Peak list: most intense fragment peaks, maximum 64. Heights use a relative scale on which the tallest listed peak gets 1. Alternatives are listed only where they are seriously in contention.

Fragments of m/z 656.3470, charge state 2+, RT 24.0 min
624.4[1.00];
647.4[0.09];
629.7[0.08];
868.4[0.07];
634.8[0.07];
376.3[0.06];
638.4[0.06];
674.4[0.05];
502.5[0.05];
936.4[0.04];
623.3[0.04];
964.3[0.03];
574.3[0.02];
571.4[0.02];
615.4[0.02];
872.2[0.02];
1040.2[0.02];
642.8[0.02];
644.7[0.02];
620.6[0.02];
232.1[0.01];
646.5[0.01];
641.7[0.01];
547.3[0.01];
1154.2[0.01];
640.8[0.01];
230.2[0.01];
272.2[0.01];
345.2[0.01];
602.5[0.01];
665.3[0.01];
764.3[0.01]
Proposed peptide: [+229.1629]-DLTDM[+15.9949]DK[+229.1629] [very likely]
Modifications: a TMT 6/10/11-plex tag on the N-terminus, oxidation on M5 and a TMT 6/10/11-plex tag on K7; Matched intensity: 16%; Bonds covered: 2 of 6; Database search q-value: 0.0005; Protein's organism: Homo sapiens; Order taken from the database: D1-D4, M5-D6
Peak assignments: 376.3 [y1]; 638.4 [y3]; 647.4 [precursor-H2O++]; 674.4 [b4]; 936.4 [b6]

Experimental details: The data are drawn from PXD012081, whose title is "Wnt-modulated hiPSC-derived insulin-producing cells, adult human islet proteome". The specimen is from Homo sapiens. Proteins were proteolysed with trypsin. The measurements used Orbitrap Fusion as the mass spectrometer and CID for fragmentation. Expect fragment mass errors of up to 0.5 m/z.